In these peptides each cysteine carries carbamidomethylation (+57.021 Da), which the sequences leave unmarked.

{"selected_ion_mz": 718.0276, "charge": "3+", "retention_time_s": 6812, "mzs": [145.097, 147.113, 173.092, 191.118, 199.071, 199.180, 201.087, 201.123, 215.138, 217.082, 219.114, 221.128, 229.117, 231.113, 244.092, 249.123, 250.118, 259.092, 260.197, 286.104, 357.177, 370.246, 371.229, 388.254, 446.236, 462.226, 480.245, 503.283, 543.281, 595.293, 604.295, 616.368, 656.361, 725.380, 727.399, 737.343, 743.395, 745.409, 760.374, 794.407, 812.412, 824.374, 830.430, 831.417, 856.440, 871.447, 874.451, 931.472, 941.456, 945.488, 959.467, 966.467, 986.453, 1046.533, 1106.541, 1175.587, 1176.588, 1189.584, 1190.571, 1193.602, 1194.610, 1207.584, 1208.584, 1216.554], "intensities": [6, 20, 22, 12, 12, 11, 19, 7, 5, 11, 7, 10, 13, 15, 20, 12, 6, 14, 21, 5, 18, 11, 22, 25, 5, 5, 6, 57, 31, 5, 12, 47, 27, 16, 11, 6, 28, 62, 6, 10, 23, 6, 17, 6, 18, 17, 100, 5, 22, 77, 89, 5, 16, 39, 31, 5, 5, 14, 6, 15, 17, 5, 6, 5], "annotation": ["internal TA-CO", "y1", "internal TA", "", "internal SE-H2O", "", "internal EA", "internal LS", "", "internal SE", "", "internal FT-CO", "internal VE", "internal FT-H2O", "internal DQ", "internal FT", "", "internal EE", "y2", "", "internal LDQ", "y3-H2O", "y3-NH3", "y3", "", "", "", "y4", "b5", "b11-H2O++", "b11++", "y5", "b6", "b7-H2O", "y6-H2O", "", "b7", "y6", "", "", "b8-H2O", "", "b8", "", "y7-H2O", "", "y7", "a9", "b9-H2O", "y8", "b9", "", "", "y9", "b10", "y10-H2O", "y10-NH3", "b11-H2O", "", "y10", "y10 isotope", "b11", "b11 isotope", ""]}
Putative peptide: KVEADLSSEFTAEELDQLK (confident)
Molecular formula: C93H150N22O36; Calculated mass: 2151.0583 Da; Share of listed intensity explained: 88%; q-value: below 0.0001; Protein match: Fused isobutyryl-CoA mutase (icmF, Q6MLZ8); Species: Bdellovibrio bacteriovorus; Measured neutral mass: 2151.061 Da; Residues whose order the peaks leave open: K1-D5

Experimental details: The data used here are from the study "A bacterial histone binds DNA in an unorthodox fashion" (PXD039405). Recorded for this sample: organism: Bdellovibrio bacteriovorus; material: cells; extract: whole cell extract; method: Q Exactive, HCD, 120 min gradient. enzyme=trypsin. Fragment ions were generated by HCD.